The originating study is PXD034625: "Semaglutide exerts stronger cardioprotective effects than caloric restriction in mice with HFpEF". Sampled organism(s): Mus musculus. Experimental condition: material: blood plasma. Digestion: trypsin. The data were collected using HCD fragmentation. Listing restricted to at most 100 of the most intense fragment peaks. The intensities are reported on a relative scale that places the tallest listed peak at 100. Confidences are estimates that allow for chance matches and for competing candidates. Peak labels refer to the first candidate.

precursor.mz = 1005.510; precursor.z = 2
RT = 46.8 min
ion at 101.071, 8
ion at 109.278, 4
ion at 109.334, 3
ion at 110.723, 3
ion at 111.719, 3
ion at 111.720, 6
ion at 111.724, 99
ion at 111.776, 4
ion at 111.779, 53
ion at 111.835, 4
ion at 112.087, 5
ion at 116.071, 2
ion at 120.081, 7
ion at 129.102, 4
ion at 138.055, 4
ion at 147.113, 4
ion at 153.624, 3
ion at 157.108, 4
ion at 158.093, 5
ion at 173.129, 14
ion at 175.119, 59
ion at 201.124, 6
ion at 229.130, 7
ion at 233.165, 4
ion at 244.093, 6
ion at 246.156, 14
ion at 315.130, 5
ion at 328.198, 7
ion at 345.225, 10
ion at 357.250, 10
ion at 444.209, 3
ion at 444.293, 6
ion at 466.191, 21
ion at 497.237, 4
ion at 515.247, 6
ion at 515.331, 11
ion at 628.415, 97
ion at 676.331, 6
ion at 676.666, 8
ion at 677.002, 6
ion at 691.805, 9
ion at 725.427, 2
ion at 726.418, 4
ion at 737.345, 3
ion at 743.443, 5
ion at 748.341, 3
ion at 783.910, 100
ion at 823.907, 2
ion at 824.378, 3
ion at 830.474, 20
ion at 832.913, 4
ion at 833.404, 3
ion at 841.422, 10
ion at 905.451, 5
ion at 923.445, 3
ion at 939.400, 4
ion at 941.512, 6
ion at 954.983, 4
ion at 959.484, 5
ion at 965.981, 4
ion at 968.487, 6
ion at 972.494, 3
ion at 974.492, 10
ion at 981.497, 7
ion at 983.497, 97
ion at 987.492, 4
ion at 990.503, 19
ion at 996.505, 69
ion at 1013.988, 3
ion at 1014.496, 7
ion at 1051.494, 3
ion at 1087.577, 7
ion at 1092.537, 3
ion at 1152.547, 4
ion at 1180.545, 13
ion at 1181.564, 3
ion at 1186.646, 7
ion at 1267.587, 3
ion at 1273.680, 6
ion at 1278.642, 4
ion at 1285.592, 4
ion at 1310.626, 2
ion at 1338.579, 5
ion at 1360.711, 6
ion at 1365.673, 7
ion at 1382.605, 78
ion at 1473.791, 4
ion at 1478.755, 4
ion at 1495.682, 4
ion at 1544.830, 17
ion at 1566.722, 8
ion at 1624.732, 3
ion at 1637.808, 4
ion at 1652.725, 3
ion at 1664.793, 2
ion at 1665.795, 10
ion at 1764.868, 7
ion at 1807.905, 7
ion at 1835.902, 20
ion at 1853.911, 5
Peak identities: 175.119: y1; 246.156: y2; 345.225: y3; 444.293: y4; 515.331: y5; 628.415: y6; 743.443: y7; 830.474: y8; 1087.577: y10; 1186.646: y11; 1273.680: y12; 1360.711: y13; 1473.791: y14; 1544.830: y15; 841.422: y16++; 905.451: y17++; 954.983: y18++; 201.124: b2; 466.191: b4; 737.345: b7; 824.378: b8; 923.445: b9; 1180.545: b11; 1267.587: b12; 1382.605: b13; 1495.682: b14; 1566.722: b15; 1665.795: b16; 1764.868: b17; 1835.902: b18; 157.108: y1-H2O; 158.093: y1-NH3; 229.130: y2-NH3; 328.198: y3-NH3; 725.427: y7-H2O; 726.418: y7-NH3; 941.512: y9-H2O; 832.913: y16-NH3++; 173.129: a2; 1152.547: a11; 1637.808: a16; 1807.905: a18; 996.505: precursor-H2O++; 444.209: internal SVQE; 101.071: Q immonium; 112.087: R-NH3 immonium
Suggested sequence: TVQDALSSVQESDIAVVAR + a sodium ion in place of a proton (+21.982 Da) (site open), good
Protein match: Apolipoprotein C-III (Apoc3, P33622)